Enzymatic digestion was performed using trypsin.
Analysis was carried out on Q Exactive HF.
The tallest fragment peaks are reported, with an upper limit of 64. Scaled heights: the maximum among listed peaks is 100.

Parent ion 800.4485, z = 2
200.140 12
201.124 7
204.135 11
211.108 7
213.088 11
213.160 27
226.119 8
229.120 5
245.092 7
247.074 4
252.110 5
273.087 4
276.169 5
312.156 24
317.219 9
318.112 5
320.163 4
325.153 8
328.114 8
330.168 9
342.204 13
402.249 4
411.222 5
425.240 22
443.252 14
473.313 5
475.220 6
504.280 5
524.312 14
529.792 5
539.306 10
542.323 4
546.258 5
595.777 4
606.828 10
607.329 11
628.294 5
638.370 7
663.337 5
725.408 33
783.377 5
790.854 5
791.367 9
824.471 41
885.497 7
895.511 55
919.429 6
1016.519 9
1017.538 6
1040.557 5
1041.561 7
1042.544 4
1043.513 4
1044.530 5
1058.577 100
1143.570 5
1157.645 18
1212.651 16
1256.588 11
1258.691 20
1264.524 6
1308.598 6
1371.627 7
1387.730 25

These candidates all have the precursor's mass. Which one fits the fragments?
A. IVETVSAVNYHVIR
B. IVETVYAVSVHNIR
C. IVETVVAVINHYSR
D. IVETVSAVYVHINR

Answer: B
Ion matches (b and y): 9 for A, 15 for B, 9 for C and 12 for D.

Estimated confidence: 0.99
Peaks accounted for: 201.124 is int(TV); 211.108 is int(VE-18); 213.160 is b2; 229.120 is int(VE); 252.110 is int(HN); 312.156 is int(VET-18); 330.168 is int(VET); 342.204 is b3; 402.249 is y3; 425.240 is b4-18; 443.252 is b4; 524.312 is b5-18; 529.792 is y9^2+; 539.306 is y4; 542.323 is b5; 638.370 is y5; 725.408 is y6; 824.471 is y7; 895.511 is y8; 1040.557 is y9-18; 1041.561 is y9-17; 1058.577 is y9; 1157.645 is y10; 1258.691 is y11; 1387.730 is y12